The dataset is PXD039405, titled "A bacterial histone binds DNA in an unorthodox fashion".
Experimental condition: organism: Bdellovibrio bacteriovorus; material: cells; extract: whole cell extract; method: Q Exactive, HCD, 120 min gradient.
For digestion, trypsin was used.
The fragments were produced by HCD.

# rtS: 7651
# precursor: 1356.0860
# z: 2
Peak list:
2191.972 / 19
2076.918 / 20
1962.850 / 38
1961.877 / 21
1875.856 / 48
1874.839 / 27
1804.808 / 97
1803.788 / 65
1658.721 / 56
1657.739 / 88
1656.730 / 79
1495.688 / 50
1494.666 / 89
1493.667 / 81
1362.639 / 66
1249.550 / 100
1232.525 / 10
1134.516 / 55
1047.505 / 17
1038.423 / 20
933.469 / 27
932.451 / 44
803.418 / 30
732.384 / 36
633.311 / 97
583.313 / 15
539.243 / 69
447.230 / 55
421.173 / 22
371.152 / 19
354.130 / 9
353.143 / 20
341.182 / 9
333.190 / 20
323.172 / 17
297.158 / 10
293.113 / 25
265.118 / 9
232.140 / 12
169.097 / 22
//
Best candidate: YEQTNNSAFYMIDSDEAVWNTGR
Conf.: 99%
Alternative assignments: n/a
Mods: none
Chemical formula: C117H167N31O42S
Theoretical neutral mass: 2710.1606 Da
Matched intensity: 69%
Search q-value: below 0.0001
Protein's organism: Bdellovibrio bacteriovorus
Precursor neutral mass: 2710.157 Da
Residues the ladder does not order: Y1-E2, T4-N6, G22-R23
Ion assignments: y2 232.140; a2 265.118; b2 293.113; y3 333.190; b3 421.173; y4 447.230; y5 633.311; y6 732.384; y7 803.418; y8 932.451; b9-NH3 1038.423; y9 1047.505; y10 1134.516; y11-NH3 1232.525; y11 1249.550; y12 1362.639; y13 1493.667; y13 iso1 1494.666; y14 1656.730; y14 iso1 1657.739; y15 1803.788; y16 1874.839; y16 iso1 1875.856; y17 1961.877